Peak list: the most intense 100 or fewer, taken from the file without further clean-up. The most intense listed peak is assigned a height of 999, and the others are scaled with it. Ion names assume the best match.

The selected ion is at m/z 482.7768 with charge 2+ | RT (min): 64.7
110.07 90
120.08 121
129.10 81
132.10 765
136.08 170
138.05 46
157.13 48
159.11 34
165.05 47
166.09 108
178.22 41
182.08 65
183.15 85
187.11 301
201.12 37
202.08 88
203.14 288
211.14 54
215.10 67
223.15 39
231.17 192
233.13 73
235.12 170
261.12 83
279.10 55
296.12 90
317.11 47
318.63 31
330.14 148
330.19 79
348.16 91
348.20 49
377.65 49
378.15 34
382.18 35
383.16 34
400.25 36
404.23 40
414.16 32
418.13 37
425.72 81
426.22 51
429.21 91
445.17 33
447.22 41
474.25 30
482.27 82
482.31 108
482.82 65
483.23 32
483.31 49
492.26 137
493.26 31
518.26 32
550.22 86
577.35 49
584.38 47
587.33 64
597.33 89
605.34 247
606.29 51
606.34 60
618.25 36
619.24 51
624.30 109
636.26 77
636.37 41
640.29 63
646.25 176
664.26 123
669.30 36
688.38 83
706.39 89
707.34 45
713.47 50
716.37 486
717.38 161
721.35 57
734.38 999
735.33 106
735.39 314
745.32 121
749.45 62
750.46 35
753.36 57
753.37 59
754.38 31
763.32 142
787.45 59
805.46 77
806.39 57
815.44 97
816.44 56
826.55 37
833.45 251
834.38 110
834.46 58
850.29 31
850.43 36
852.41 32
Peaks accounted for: 734.38 -> b7; 132.10 -> y1; 716.37 -> b7-H2O; 735.39 -> b7 iso1; 833.45 -> b8; 605.34 -> b6; 231.17 -> y2; 235.12 -> b2; 717.38 -> b7-H2O iso1; 492.26 -> b5; 815.44 -> b8-H2O; 110.07 -> H immonium; 597.33 -> int. PISGLE; 706.39 -> a7; 330.19 -> b3-H2O; 805.46 -> a8; 587.33 -> b6-H2O; 606.34 -> b6 iso1; 834.46 -> b8 iso1; 816.44 -> b8-H2O iso1; 577.35 -> a6; 348.20 -> b3; 493.26 -> b5 iso1; 474.25 -> b5-H2O
Likeliest peptide: HPISGLEVL
ID confidence: 0.99
Molecular formula: C44H73N11O13; Precursor mass error: +0.1 ppm; Matched intensity: 46%; Source protein: Nesprin-4 (SYNE4, Q8N205); Taxon: Homo sapiens; Observed mass: 963.539 Da; Order not fixed by the main ion series: H1-P2, S4-G5

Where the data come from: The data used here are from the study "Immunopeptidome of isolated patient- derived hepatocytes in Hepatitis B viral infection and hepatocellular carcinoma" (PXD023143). The material is from Homo sapiens. Conditions of this sample: extract: HLA-I bound peptides (immunoprecipitation). Prep note: protease digestion skipped. MS2 spectra: HCD, acquired on Orbitrap Fusion Lumos.